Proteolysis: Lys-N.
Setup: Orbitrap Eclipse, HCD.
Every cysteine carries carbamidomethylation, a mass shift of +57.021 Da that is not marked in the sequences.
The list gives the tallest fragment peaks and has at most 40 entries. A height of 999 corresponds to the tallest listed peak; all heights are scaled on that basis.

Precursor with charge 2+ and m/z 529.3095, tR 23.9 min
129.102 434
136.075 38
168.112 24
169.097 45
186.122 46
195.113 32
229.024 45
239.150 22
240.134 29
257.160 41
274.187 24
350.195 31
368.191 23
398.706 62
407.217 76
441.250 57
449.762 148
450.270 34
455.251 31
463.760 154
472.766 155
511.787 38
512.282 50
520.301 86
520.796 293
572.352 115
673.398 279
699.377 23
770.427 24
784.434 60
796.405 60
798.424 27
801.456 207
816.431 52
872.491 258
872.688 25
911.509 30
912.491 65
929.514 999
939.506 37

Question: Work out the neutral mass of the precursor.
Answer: Result 1056.604 Da; calc: (m/z − 1.00728) × 2.

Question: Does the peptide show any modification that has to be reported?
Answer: No modification to report.

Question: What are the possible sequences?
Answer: KGAQTGRNLL
ID confidence: 0.99

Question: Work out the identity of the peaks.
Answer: 929.514 [y9], 520.796 [precursor-NH3++], 673.398 [y6], 872.491 [y8], 801.456 [y7], 463.760 [b9++], 572.352 [y5], 520.301 [precursor-H2O++], 407.217 [b8++], 912.491 [y9-NH3], 398.706 [b8-NH3++], 784.434 [y7-NH3], 796.405 [b8-NH3], 186.122 [b2], 169.097 [b2-NH3], 257.160 [b3], 350.195 [b7++], 455.251 [b9-NH3++], 911.509 [y9-H2O], 240.134 [b3-NH3], 168.112 [b2-H2O], 368.191 [b4-NH3], 239.150 [b3-H2O]